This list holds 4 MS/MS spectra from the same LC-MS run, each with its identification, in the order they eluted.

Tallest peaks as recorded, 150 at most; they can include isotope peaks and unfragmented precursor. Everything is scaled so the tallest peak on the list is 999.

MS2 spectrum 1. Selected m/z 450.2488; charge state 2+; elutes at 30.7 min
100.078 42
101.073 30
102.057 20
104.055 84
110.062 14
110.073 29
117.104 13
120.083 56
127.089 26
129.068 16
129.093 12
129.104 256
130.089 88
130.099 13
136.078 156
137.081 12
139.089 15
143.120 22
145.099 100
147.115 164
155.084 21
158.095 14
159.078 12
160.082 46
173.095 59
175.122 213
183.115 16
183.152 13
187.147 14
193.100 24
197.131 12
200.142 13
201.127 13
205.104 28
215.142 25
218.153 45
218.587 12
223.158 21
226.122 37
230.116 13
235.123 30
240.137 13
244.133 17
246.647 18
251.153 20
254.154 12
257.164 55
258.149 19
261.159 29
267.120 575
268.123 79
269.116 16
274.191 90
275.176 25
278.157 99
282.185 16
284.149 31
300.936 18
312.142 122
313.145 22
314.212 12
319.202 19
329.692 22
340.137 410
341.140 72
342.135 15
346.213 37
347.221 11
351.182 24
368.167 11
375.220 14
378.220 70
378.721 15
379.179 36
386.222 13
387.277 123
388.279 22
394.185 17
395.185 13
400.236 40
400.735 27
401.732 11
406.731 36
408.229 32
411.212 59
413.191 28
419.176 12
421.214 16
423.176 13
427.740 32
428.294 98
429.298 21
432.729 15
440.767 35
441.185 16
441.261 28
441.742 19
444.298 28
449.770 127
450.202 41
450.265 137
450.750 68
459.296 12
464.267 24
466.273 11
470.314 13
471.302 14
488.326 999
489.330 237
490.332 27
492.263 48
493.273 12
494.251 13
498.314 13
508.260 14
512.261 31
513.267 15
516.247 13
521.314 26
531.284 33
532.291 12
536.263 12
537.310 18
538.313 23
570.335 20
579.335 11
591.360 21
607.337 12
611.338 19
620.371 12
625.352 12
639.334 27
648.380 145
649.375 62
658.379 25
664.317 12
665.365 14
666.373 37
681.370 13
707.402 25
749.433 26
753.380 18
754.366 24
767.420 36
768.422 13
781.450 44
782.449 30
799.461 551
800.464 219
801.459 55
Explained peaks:
ion	m/z
y1	147.115
y2	261.159
y3	408.229
y4	521.314
y5	658.379
y5++	329.692
y6++	378.220
y7++	406.731
b4	379.179
b5	492.263
b6	639.334
b7	753.380
y1-H2O	129.104
y1-NH3	130.089
y2-NH3	244.133
a4	351.182
a5	464.267
a6	611.338
immonium H	110.073
immonium F	120.083
y6++ isotope	378.721
Ranked matches:
- SGPHIFNK - fairly high, 90%

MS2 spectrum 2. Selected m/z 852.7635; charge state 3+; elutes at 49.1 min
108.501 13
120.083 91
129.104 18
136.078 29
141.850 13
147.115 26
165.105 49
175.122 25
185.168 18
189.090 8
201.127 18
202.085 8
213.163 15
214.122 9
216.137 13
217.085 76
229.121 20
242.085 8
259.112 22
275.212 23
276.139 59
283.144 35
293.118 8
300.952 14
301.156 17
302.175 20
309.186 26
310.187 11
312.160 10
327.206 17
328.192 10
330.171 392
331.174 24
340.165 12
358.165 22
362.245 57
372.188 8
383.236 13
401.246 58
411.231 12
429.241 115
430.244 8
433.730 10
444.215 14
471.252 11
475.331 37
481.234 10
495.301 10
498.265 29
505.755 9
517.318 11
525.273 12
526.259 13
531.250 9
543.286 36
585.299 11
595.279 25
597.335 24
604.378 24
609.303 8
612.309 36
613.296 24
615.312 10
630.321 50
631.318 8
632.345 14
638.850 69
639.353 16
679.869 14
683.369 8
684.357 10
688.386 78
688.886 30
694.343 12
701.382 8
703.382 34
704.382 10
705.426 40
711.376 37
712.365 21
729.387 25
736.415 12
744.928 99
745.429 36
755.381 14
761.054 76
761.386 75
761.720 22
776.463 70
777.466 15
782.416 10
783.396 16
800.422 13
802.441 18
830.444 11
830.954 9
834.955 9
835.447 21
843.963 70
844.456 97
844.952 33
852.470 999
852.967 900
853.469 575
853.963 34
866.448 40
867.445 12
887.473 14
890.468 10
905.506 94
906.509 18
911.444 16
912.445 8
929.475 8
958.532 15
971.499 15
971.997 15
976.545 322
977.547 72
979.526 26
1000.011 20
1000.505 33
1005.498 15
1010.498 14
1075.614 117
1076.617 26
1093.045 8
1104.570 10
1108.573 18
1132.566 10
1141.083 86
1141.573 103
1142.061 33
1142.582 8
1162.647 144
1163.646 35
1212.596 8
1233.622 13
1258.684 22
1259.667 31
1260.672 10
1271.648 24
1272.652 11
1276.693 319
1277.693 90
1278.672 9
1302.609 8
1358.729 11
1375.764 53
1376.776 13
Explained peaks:
ion	m/z
y1	175.122
y4	517.318
y5	632.345
y6	703.382
y7	866.448
y7++	433.730
y8	979.526
y9	1108.573
y10	1271.648
y17++	971.499
y18++	1000.011
y21++	1141.083
y21+++	761.054
b2	276.139
b8	783.396
y5-NH3	615.312
y21-NH3++	1132.566
b2-NH3	259.112
b7-H2O	694.343
immonium F	120.083
immonium Y	136.078
y6 isotope	704.382
y21+++ isotope	761.386
y21+++ 2nd isotope	761.720
y7 isotope	867.445
y17++ isotope	971.997
y10 isotope	1272.652
Ranked matches:
- FQPGQGPATTSNVYELYADDVKR - fairly high, 90%
Apparently also in the isolation window: TDLVNSVAEATELSKK, charge 2, m/z 852.97; its peaks: y1 147.115, b2 217.085, y2 275.212, b3 330.171, y3 362.245, b4 429.241, y4 475.331, b5 543.286, y5 604.378, b6 630.321, y6 705.426, b7 729.387, y7 776.463, b8 800.422, y8 905.506, b9 929.475, y9 976.545, b10 1000.505, y10 1075.614, y11 1162.647, y12 1276.693, y13 1375.764

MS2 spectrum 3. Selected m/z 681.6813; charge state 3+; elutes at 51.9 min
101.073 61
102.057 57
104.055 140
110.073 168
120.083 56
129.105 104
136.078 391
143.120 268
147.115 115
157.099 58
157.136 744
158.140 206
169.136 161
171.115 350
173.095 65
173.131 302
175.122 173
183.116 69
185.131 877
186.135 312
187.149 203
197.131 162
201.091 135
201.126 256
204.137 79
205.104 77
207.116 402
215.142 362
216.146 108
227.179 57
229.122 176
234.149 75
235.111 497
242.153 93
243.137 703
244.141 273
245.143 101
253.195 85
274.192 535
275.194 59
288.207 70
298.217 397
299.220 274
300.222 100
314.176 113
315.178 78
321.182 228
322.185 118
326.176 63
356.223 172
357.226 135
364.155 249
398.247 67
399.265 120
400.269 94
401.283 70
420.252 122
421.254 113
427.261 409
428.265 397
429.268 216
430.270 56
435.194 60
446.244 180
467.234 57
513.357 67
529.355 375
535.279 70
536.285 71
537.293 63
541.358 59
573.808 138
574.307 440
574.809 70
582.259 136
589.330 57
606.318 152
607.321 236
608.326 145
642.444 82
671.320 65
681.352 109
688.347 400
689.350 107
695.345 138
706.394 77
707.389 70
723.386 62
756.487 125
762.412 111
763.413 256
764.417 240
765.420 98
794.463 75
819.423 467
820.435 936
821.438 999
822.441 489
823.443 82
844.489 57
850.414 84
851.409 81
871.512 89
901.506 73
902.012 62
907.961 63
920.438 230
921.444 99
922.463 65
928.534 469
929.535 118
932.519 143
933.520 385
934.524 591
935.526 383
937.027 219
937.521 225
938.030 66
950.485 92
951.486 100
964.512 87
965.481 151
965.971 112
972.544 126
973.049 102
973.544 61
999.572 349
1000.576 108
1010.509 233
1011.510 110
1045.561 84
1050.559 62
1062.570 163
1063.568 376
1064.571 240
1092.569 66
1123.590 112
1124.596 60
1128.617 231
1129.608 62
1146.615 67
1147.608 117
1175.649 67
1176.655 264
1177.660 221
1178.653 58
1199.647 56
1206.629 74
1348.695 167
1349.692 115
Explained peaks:
ion	m/z
y1	175.122
y2	274.192
y4	446.244
y5	574.307
y6	688.347
y8	920.438
y12	1348.695
y16++	907.961
y17++	965.481
b2	229.122
b6	695.345
b9	1010.509
b10	1123.590
y6-NH3	671.320
b11-H2O	1206.629
a2	201.126
immonium Q	101.073
immonium M	104.055
immonium H	110.073
immonium F	120.083
y2 isotope	275.194
y6 isotope	689.350
y8 isotope	921.444
b9 isotope	1011.510
b10 isotope	1124.596
y12 isotope	1349.692
Ranked matches:
- IDDTIHPFAITMNQGDVR - fairly high, 90%

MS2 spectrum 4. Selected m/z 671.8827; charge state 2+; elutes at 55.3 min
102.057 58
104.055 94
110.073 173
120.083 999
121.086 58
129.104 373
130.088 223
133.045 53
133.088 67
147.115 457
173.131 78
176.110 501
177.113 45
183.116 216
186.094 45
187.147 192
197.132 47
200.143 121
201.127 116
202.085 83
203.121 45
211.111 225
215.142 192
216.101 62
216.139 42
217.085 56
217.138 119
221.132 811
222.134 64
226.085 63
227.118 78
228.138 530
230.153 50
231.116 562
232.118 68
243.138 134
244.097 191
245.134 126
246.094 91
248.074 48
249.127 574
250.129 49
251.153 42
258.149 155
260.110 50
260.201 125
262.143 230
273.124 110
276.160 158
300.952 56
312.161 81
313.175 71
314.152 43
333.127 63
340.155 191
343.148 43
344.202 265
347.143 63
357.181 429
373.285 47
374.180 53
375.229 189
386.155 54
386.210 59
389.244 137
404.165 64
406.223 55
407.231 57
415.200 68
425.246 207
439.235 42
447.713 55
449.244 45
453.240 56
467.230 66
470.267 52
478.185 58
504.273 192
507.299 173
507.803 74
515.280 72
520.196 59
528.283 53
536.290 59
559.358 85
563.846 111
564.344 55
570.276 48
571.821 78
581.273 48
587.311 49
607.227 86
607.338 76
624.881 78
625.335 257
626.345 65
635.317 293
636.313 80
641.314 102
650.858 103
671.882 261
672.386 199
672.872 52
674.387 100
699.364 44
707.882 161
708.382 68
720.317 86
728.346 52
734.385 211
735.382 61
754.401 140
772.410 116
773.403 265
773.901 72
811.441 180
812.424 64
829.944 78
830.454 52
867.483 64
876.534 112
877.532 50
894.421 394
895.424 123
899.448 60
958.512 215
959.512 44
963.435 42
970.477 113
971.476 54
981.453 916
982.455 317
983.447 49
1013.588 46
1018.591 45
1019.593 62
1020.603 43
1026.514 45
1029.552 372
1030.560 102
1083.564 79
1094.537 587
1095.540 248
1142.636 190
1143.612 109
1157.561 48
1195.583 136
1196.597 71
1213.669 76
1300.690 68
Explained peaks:
ion	m/z
y1	147.115
y2	260.201
y3	373.285
y7	876.534
y8	1013.588
y8++	507.299
y9++	563.846
b2	217.085
b4	467.230
b5	581.273
b6	728.346
b8	970.477
b9	1083.564
y1-H2O	129.104
y1-NH3	130.088
b3-H2O	312.161
a4	439.235
prec++	671.882
immonium E	102.057
immonium H	110.073
immonium F	120.083
immonium F isotope	121.086
y8++ isotope	507.803
y9++ isotope	564.344
prec++ isotope	672.386
y7 isotope	877.532
b8 isotope	971.476
Ranked matches:
- TDLHNFIEIIK - high, 99%
Apparently also in the isolation window: FTLSC(cam)VMEIDK, charge 2, m/z 671.83; its peaks: b2 249.127, y2 262.143, y3 375.229, b4 449.244, y4 504.273, y5 635.317, y6 734.385, y7 894.421, y8 981.453, y9 1094.537, y10 1195.583

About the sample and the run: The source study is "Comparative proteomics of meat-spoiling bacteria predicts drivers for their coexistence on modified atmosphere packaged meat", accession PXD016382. Conditions of this sample: material: bacterial cells; medium: meat simulation medium; time: exponential growth phase. Digest: trypsin. Fragmentation was carried out by HCD, with Q Exactive HF-X as the instrument.